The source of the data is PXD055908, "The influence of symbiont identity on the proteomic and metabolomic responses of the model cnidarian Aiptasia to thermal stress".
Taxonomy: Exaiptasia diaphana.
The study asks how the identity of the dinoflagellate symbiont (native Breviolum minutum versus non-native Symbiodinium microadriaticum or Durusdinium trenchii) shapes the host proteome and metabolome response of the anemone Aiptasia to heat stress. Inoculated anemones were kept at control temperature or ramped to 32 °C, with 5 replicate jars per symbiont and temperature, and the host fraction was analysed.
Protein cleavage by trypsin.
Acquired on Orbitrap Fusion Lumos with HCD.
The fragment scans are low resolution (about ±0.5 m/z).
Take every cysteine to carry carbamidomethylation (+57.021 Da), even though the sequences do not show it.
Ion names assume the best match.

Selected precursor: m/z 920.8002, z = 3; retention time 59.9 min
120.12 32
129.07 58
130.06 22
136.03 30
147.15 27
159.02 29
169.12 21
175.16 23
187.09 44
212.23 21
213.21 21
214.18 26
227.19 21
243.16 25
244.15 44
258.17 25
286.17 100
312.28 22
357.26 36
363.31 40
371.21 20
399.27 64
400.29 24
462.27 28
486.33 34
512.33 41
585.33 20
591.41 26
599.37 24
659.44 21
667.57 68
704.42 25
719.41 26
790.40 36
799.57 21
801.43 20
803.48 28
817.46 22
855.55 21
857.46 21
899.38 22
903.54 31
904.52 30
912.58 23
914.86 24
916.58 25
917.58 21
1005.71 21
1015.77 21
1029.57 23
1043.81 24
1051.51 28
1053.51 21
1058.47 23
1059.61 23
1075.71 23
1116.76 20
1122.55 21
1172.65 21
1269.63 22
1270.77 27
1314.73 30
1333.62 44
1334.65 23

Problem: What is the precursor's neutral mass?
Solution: 2759.379 Da, obtained as 3 × (m/z − 1.00728).

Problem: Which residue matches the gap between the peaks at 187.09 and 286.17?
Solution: Gap: 99.08 | Match: valine (V) | Residue mass: 99.07

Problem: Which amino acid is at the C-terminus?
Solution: K, lysine.

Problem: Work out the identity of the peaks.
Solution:
147.15,y1 +K
363.31,y3 +TD
462.27,y4 +V
591.41,y5 +E
719.41,y6 +Q
790.40,y7 +A
1051.51,y9 +M[Oxidation]N
1122.55,y10 +A
1333.62,y12 +PN
667.57,y12(2+)
1075.71,y19(2+)
187.09,b2 +DA
286.17,b3 +V
399.27,b4 +L
512.33,b5 +L
1314.73,b12
855.55,b16(2+)
129.07,y1-18
244.15,y2-18
1172.65,y21-18(2+)
169.12,b2-18
159.02,a2
258.17,a3
371.21,a4
914.86,precursor-18(3+)
120.12,imm F
400.29,b4 isotope
1334.65,y12 isotope

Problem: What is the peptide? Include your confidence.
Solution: DAVLLVFANKQDLPNAM[Oxidation]NAQEVTDK (almost certain)

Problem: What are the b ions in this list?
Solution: b2, b3, b4, b5, b12 and b16.

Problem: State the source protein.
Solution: ADP-ribosylation factor (arf1, Q7YZY2), residues 118 to 142.

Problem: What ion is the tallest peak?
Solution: Peak m/z 286.17 -> b3: the first 3 residues (DAV), charge 1+.

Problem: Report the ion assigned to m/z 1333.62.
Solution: What appears at m/z 1333.62 is y12, namely the last 12 residues (PNAMNAQEVTDK), charge 1+.